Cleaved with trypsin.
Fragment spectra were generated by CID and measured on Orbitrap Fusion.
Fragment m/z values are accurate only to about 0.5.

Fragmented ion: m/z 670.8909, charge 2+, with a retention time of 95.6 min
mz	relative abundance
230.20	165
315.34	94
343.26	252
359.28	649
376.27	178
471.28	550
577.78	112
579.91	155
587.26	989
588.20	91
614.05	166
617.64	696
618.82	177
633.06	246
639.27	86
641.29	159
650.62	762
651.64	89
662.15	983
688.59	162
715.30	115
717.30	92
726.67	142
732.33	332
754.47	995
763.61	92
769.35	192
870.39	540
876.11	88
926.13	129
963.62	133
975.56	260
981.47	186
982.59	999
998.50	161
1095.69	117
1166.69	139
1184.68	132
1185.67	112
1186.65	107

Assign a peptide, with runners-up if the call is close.
(tmt)-LQPADLDIAR
Reliability: 0.99

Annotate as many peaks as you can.
b(7) = 982.59, b(5) = 754.47, y(5) = 587.26, prec-H2O++ = 662.15, y(3) = 359.28, b(2) = 471.28, y(8) = 870.39, b(1) = 343.26, y(9)-NH3 = 981.47, y(9) = 998.50, b(9) = 1166.69, b(8) = 1095.69, a(1) = 315.34, y(5) 13C = 588.20, b(4) = 639.27

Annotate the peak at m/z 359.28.
m/z 359.28: y(3), the last 3 residues (IAR), charge 1+.

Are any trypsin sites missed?
Zero.

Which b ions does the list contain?
b1, b2, b4, b5, b7, b8 and b9.

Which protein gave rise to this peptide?
Exportin-1/Importin-beta-like domain-containing protein (PAPYR_7513, A0ABQ8UFC4), residues 1100 to 1109.